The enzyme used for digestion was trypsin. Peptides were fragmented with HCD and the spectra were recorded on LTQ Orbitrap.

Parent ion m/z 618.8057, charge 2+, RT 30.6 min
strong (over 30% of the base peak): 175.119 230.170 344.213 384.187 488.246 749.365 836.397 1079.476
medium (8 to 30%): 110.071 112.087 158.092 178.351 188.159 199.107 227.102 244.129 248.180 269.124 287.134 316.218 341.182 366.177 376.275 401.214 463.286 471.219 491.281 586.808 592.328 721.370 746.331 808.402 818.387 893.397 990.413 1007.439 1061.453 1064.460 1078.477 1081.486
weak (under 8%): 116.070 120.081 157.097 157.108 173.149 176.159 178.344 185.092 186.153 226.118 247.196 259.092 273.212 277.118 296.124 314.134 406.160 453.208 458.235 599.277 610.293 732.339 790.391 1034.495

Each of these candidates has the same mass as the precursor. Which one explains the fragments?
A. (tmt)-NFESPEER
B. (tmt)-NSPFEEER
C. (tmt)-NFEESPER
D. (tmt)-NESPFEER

Answer: C
Counting the matched b and y ions gives 5 for A, 3 for B, 9 for C and 3 for D.

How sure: high, 98%
What each peak is:
mz,ion
175.12,y1
401.21,y3
488.25,y4
746.33,y6
893.40,y7
344.21,b1
491.28,b2
749.37,b4
836.40,b5
157.11,y1-H2O
158.09,y1-NH3
287.13,y2-NH3
384.19,y3-NH3
471.22,y4-NH3
599.28,y5-H2O
732.34,b4-NH3
818.39,b5-H2O
316.22,a1
463.29,a2
592.33,a3
721.37,a4
808.40,a5
610.29,p-NH3++
157.10,int. SP-CO
185.09,int. SP
199.11,int. PE-CO
227.10,int. PE
259.09,int. EE
277.12,int. FE
296.12,int. ESP-H2O
314.13,int. ESP
406.16,int. FEE
112.09,Imm-R-NH3
120.08,Imm-F
230.17,whole tag